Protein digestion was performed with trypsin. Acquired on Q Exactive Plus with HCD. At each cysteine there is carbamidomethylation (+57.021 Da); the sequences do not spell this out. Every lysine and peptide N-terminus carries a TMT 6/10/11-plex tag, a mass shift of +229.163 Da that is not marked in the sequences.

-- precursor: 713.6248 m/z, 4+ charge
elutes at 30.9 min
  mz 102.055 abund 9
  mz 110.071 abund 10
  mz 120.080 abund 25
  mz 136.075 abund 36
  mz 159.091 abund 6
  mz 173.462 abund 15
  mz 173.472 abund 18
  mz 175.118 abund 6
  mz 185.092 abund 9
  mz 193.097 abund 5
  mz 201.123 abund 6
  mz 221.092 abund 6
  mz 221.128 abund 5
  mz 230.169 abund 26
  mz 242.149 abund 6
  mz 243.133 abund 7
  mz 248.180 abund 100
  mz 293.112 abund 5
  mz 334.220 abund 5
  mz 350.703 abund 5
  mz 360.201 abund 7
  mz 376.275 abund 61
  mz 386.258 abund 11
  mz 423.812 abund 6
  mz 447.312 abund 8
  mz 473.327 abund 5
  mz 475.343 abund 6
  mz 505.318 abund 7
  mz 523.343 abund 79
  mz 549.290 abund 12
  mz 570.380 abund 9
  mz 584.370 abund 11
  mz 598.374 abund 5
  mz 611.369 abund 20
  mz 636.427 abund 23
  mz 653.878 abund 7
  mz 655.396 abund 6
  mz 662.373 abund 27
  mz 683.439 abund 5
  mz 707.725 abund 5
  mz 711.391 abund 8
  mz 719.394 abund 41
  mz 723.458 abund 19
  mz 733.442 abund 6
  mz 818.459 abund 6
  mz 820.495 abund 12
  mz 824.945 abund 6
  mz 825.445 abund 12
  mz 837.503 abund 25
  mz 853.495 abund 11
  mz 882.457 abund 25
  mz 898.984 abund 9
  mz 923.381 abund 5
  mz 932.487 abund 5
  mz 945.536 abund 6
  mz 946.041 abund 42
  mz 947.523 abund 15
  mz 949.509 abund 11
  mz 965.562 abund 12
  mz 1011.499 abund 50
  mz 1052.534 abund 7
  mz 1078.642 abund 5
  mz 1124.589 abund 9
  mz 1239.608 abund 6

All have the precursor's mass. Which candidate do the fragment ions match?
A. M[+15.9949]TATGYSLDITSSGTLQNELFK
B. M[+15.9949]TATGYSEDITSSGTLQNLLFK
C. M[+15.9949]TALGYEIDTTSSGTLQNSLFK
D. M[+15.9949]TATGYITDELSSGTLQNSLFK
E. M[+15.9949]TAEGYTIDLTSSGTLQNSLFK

Candidate C. Series b and y, matched ions: 4 for A, 4 for B, 14 for C, 9 for D and 9 for E.

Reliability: firm, 99%
Fragment annotation: 102.06 imm. E | 120.08 imm. F | 136.08 imm. Y | 193.10 int. GY-CO | 201.12 int. SL | 221.09 int. GY | 230.17 intact tag | 242.15 int. LQ | 243.13 int. EI | 293.11 int. YE | 376.28 y1 | 523.34 y2 | 549.29 b3 | 598.37 b4-CH4SO | 636.43 y3 | 655.40 b5-CH4SO | 662.37 b4 | 719.39 b5 | 723.46 y4 | 818.46 b6-CH4SO | 837.50 y5 | 882.46 b6 | 965.56 y6 | 1011.50 b7 | 1078.64 y7 | 1124.59 b8 | 1239.61 b9